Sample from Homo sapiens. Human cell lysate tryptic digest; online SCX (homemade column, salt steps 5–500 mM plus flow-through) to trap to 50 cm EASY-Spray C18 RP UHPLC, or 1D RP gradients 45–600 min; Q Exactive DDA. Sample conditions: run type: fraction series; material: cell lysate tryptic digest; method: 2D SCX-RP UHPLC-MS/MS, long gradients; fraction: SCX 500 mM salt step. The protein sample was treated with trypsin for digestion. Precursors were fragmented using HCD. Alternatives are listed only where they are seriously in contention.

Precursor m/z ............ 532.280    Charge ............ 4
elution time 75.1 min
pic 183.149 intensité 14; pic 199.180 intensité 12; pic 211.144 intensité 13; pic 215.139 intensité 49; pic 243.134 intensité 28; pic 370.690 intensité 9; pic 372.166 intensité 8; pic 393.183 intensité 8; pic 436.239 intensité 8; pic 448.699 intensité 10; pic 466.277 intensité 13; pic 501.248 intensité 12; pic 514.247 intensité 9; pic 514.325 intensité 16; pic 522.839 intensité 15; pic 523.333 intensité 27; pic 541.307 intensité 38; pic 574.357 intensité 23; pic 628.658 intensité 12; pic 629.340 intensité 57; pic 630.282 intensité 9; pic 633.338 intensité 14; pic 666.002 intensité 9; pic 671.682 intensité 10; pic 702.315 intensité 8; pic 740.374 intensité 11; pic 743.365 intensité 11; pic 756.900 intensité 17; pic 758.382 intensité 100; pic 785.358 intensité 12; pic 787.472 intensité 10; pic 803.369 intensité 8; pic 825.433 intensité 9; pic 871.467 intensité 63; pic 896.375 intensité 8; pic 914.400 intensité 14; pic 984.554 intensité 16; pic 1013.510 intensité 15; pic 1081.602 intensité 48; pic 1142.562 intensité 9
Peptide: LQ(+0.98)AYHTQTTPLIEYYRK
Conf.: 99%
Mods: deamidation on Q2; Elemental formula: C98H148N24O29; Monoisotopic mass: 2125.0844 Da; Intensity explained: 71%; Bond coverage: 10 of 16; Taxon: Homo sapiens; Residues the ladder does not order: A3-Y4, T6-T9, Y15-K17
Explained peaks: y5 = 758.38 | y6 = 871.47 | y4 = 629.34 | a2 = 215.14 | y8 = 1081.60 | y8++ = 541.31 | b2 = 243.13 | y12++ = 756.90 | y7 = 984.55 | y10-H2O++ = 633.34 | internal-PL-CO = 183.15 | y3 = 466.28 | internal-PL = 211.14 | y15+++ = 628.66 | y5-H2O = 740.37 | y16+++ = 671.68 | b9-H2O++ = 514.25 | y5-H2O++ = 370.69 | y13++ = 825.43 | b10 = 1142.56 | y6++ = 436.24 | internal-AYH = 372.17